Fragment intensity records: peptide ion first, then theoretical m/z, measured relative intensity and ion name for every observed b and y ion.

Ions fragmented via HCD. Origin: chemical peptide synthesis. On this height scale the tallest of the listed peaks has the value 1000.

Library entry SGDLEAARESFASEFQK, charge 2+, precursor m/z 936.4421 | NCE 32
147.113,697 = y1 / 260.088,510 = b3 / 275.171,527 = y2 /
422.240,1000 = y3 / 551.282,116 = y4 / 638.314,428 = y5 /
685.839,120 = y12^2 / 709.352,165 = y6 / 725.826,128 = b14^2 /
806.902,754 = y14^2 / 929.432,149 = b9 / 1016.464,112 = b10 /
1163.533,364 = b11 / 1234.570,442 = b12 / 1321.602,351 = b13 /
1370.670,181 = y12 / 1450.645,844 = b14 / 1597.713,371 = b15

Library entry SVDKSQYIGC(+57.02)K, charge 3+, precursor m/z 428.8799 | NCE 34
147.113,332 = y1 / 187.108,314 = b2 / 307.143,247 = y2 /
364.165,1000 = y3 / 430.230,97 = b4 / 477.249,500 = y4 /
492.253,210 = y8^2 / 517.262,55 = b5 / 549.766,359 = y9^2 /
640.312,374 = y5 / 768.371,137 = y6 / 855.403,684 = y7

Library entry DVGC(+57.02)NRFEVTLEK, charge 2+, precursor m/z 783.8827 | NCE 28
147.113,444 = y1 / 215.103,103 = b2 / 276.155,480 = y2 /
389.239,292 = y3 / 489.709,85 = b8^2 / 490.287,312 = y4 /
539.243,110 = b9^2 / 589.356,158 = y5 / 589.767,195 = b10^2 /
646.309,80 = b11^2 / 648.324,44 = y10^2 / 676.835,193 = y11^2 /
702.299,56 = b6 / 710.830,22 = b12^2 / 718.398,20 = y6 /
726.369,1000 = y12^2 / 849.367,57 = b7 / 865.467,51 = y7 /
978.410,442 = b8 / 1077.478,402 = b9 / 1178.526,418 = b10 /
1291.610,445 = b11 / 1352.663,63 = y11 / 1420.653,462 = b12

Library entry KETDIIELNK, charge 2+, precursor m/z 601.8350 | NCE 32
147.113,583 = y1 / 258.145,327 = b2 / 261.156,811 = y2 /
359.193,177 = b3 / 374.240,541 = y3 / 474.219,243 = b4 /
503.282,418 = y4 / 587.304,400 = b5 / 616.366,335 = y5 /
700.388,337 = b6 / 729.451,292 = y6 / 829.430,486 = b7 /
844.477,213 = y7 / 942.514,270 = b8 / 945.525,1000 = y8 /
1056.557,143 = b9 / 1074.568,612 = y9

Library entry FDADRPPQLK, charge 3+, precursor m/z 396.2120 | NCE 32
147.113,946 = y1 / 260.197,475 = y2 / 263.103,218 = b2 /
369.735,372 = y6^2 / 427.248,77 = y7^2 / 462.767,633 = y8^2 /
520.280,1000 = y9^2 / 582.361,360 = y5 / 738.462,44 = y6 /
853.489,155 = y7

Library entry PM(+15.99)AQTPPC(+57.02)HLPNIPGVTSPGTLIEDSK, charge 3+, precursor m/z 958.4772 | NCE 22
147.113,19 = y1 / 234.145,89 = y2 / 245.095,126 = b2 /
316.133,41 = b3 / 349.172,30 = y3 / 444.191,91 = b4 /
478.214,32 = y4 / 518.721,133 = b9^2 / 545.239,199 = b5 /
575.263,287 = b10^2 / 680.810,177 = b12^2 / 700.867,442 = y14^2 /
737.352,1000 = b13^2 / 785.879,41 = b14^2 / 814.390,53 = b15^2 /
862.957,333 = y17^2 / 863.924,238 = b16^2 / 914.448,81 = b17^2 /
988.028,42 = y19^2 / 1036.434,31 = b9 / 1046.536,84 = y10 /
1147.584,121 = y11 / 1149.518,189 = b10 / 1165.096,291 = y22^2 /
1215.620,48 = y23^2 / 1246.652,37 = y12 / 1279.650,32 = y24^2 /
1303.674,46 = y13 / 1315.168,87 = y25^2 / 1400.727,520 = y14 /
1473.698,103 = b13 / 1724.906,65 = y17

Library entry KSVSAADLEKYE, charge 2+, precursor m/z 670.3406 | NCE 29
148.060,172 = y1 / 216.134,191 = b2 / 311.124,1000 = y2 /
315.203,192 = b3 / 330.172,20 = b7^2 / 402.235,95 = b4 /
439.219,554 = y3 / 473.272,154 = b5 / 515.282,61 = b10^2 /
544.309,164 = b6 / 568.261,147 = y4 / 596.814,891 = b11^2 /
659.336,381 = b7 / 681.345,144 = y5 / 772.420,323 = b8 /
796.372,108 = y6 / 867.409,157 = y7 / 901.463,961 = b9 /
938.447,120 = y8 / 1025.479,255 = y9 / 1029.557,477 = b10 /
1124.547,176 = y10 / 1211.579,309 = y11

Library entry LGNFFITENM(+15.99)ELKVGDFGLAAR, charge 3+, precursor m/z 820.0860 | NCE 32
171.113,220 = b2 / 175.119,145 = y1 / 246.156,62 = y2 /
285.156,854 = b3 / 317.193,90 = y3 / 430.277,40 = y4 /
432.224,211 = b4 / 487.299,140 = y5 / 573.835,46 = y11^2 /
579.293,136 = b5 / 634.367,689 = y6 / 638.356,25 = y12^2 /
692.377,44 = b6 / 711.874,56 = y13^2 / 749.394,129 = y7 /
768.896,255 = y14^2 / 793.424,43 = b7 / 806.416,921 = y8 /
833.417,204 = y15^2 / 883.941,1000 = y16^2 / 905.484,677 = y9 /
940.483,774 = y17^2 / 1014.017,508 = y18^2 / 1033.579,402 = y10 /
1087.551,120 = y19^2 / 1146.663,193 = y11 / 1173.083,64 = y21^2 /
1275.706,122 = y12 / 1422.741,23 = y13 / 1536.784,29 = y14 /
1766.874,21 = y16

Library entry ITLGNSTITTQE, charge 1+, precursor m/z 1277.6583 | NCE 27
276.119,368 = y2 / 478.214,463 = y4 / 499.287,503 = b5 /
586.320,561 = b6 / 591.298,376 = y5 / 687.367,1000 = b7 /
800.451,924 = b8 / 901.499,687 = b9 / 1002.547,391 = b10 /
1063.527,283 = y10 / 1130.605,356 = b11

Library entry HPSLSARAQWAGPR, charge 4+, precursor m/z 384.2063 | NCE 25
136.589,20 = y2^2 / 165.100,21 = y3^2 / 175.119,192 = y1 /
235.119,264 = b2 / 272.172,123 = y2 / 322.151,46 = b3 /
329.193,1000 = y3 / 378.865,33 = b10^3 / 400.230,338 = y4 /
435.235,31 = b4 / 466.253,43 = y13^3 / 474.754,620 = b9^2 /
506.775,118 = y9^2 / 550.291,219 = y10^2 / 567.794,235 = b10^2

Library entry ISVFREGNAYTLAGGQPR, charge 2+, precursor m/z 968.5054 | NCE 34
175.119,413 = y1 / 201.123,620 = b2 / 272.172,799 = y2 /
514.273,600 = y5 / 585.310,487 = y6 / 603.361,330 = b5 /
799.442,601 = y8 / 962.505,734 = y9 / 1033.542,556 = y10 /
1137.569,283 = b10 / 1147.585,399 = y11 / 1204.607,971 = y12 /
1238.616,331 = b11 / 1333.650,1000 = y13 / 1351.700,269 = b12 /
1636.819,475 = y15 / 1664.839,767 = b16

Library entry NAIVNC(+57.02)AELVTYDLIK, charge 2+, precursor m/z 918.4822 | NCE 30
147.113,55 = y1 / 186.087,540 = b2 / 260.197,41 = y2 /
299.171,1000 = b3 / 373.281,57 = y3 / 398.240,95 = b4 /
488.308,110 = y4 / 512.283,37 = b5 / 651.371,122 = y5 /
672.313,30 = b6 / 743.350,10 = b7 / 752.419,392 = y6 /
851.487,213 = y7 / 861.461,11 = y15^2 / 872.393,33 = b8 /
964.571,189 = y8 / 985.477,9 = b9 / 1093.614,224 = y9 /
1164.651,250 = y10 / 1324.682,218 = y11 / 1438.725,406 = y12 /
1537.793,349 = y13 / 1650.877,26 = y14

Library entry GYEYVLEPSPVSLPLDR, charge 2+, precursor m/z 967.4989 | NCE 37
175.119,361 = y1 / 221.092,432 = b2 / 350.135,420 = b3 /
500.283,284 = y4 / 513.198,107 = b4 / 700.399,122 = y6 /
896.520,112 = y8 / 983.552,41 = y9 / 1080.605,1000 = y10 /
1209.647,202 = y11 / 1322.731,219 = y12 / 1421.800,81 = y13